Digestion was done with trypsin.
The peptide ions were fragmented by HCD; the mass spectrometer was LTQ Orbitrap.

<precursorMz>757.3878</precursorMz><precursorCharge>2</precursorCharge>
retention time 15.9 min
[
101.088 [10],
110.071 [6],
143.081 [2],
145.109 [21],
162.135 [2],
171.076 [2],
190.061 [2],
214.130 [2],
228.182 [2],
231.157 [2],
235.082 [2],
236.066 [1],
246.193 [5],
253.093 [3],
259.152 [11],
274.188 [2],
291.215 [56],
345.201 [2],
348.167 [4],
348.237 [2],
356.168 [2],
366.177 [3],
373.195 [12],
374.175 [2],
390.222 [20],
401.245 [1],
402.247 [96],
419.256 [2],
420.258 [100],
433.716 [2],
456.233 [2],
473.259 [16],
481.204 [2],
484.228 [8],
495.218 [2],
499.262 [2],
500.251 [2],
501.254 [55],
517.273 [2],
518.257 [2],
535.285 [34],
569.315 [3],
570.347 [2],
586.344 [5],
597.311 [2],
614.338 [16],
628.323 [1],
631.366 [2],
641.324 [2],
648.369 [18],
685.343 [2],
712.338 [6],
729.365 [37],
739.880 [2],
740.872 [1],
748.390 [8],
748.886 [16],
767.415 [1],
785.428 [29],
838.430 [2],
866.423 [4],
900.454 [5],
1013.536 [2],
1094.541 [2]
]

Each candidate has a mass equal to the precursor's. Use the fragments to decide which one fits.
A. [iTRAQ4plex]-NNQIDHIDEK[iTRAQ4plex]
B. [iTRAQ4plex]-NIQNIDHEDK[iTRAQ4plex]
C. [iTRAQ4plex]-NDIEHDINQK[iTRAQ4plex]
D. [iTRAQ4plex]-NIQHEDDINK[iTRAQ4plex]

A fits best. b and y ions matched in the spectrum: 16 for A, 6 for B, 4 for C and 4 for D.

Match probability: 90%
What each peak is: 110.071 (imm(H)); 145.109 (whole tag); 231.157 (a1); 253.093 (DH internal); 259.152 (b1); 274.188 (y1-NH3); 291.215 (y1); 345.201 (a2); 356.168 (b2-NH3); 366.177 (IDH internal); 373.195 (b2); 402.247 (y2-H2O); 420.258 (y2); 433.716 (b6(2+)); 473.259 (a3); 481.204 (DHID internal); 484.228 (b3-NH3); 495.218 (HIDE internal); 501.254 (b3); 517.273 (y3-H2O); 518.257 (y3-NH3); 535.285 (y3); 586.344 (a4); 597.311 (b4-NH3); 614.338 (b4); 628.323 (y9(2+)); 648.369 (y4); 712.338 (b5-NH3); 729.365 (b5); 748.390 (precursor-H2O(2+)); 748.886 (precursor-NH3(2+)); 767.415 (y5-H2O); 785.428 (y5); 838.430 (a6); 866.423 (b6); 900.454 (y6); 1013.536 (y7); 1094.541 (b8)